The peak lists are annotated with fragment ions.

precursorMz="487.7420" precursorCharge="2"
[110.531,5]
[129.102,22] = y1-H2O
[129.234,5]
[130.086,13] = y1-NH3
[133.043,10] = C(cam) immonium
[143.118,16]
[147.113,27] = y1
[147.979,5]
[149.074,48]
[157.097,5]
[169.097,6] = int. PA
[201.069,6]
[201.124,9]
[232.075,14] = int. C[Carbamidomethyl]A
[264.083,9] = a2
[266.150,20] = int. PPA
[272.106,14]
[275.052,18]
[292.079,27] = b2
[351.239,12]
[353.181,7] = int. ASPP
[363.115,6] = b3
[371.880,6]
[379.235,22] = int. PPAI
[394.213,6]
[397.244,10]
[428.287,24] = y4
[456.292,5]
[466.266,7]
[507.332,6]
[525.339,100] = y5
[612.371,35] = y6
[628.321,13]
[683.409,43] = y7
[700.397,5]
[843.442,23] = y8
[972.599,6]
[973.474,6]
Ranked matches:
1. MC[Carbamidomethyl]ASPPAIK (high)
Modifications: carbamidomethylation on C2
Intensity explained: 66%

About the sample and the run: Cleavage enzyme: trypsin. These spectra were measured on Q Exactive.